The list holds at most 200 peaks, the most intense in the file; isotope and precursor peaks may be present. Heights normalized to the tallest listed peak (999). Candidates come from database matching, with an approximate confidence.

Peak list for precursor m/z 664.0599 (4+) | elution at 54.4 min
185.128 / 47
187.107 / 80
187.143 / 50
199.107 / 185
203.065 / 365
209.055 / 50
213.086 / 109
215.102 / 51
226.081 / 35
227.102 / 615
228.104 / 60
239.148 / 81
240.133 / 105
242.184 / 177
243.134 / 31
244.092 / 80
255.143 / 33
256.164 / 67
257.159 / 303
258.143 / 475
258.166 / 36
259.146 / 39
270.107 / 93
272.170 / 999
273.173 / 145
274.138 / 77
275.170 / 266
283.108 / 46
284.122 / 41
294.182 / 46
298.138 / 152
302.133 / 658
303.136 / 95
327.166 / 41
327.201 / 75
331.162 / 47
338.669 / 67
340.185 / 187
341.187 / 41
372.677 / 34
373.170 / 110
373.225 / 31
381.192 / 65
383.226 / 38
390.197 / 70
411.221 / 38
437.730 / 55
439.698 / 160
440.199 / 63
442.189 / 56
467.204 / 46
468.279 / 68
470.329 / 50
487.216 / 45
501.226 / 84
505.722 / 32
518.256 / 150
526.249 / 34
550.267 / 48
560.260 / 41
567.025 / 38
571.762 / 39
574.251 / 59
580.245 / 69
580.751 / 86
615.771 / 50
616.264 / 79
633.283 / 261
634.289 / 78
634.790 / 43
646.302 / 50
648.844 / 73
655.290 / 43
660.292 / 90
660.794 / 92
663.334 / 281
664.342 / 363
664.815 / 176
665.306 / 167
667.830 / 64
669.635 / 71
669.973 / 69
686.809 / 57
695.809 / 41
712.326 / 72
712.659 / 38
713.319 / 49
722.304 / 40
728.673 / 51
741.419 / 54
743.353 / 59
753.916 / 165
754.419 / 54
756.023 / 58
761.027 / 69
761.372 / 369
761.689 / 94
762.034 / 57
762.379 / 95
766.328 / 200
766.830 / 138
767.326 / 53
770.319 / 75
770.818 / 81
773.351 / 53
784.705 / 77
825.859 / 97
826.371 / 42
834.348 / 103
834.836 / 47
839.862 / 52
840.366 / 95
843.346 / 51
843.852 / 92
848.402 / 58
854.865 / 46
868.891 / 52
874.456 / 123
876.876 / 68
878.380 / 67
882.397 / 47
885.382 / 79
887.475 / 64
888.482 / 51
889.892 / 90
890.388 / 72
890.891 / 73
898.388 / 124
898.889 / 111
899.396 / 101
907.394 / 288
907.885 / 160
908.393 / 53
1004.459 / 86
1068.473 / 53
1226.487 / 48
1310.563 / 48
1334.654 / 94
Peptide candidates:
- SDVAPEIKPGDTAPDFTLKDQDQK plus a calcium ion in place of two protons (+37.947 Da), site not determined - 90%
Protein's organism: Nitrospira moscoviensis | Neutral mass: 2652.210 Da
Fragment ions: 302.133 -> b3, 258.143 -> y2-NH3, 761.372 -> y6, 203.065 -> b2, 257.159 -> y2-H2O, 275.170 -> y2, 633.283 -> y5, 766.328 -> b15^2+, 439.698 -> b8^2+, 518.256 -> y4, 766.830 -> b15^2+ iso1, 874.456 -> y7, 373.170 -> b4, 840.366 -> b16^2+ iso1, 303.136 -> b3 iso1, 762.379 -> y6 iso1, 1334.654 -> y11, 270.107 -> internal PGD, 660.794 -> b13^2+ iso1, 660.292 -> b13^2+, 501.226 -> y4-NH3, 634.289 -> y5 iso1, 784.705 -> y21^3+, 274.138 -> a3, 390.197 -> y3, 761.027 -> y20^3+, 878.380 -> b8, 381.192 -> y6^2+, 667.830 -> y11^2+, 440.199 -> b8^2+ iso1, 574.251 -> b11^2+, 442.189 -> internal PGDTA, 437.730 -> y7^2+, 767.326 -> b15^2+ iso2, 839.862 -> b16^2+, 728.673 -> y19^3+, 615.771 -> b12-H2O^2+, 487.216 -> internal KDQD, 560.260 -> y15^3+, 284.122 -> b3-H2O, 259.146 -> y2-NH3 iso1, 372.677 -> y6-NH3^2+

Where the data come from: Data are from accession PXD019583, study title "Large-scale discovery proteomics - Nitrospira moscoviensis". Sample organism: Nitrospira moscoviensis. Sample conditions: run type: fraction series; strain: M-1; genome: NZ_CP011801.1; material: cells; medium: NOB mineral salts medium with nitrite; setting: membrane bioreactor, steady state; extract: soluble protein fraction, high pH reversed-phase fractionated; fraction: high pH fraction 3. Protein digestion was performed with trypsin. The peptides were measured on Q Exactive.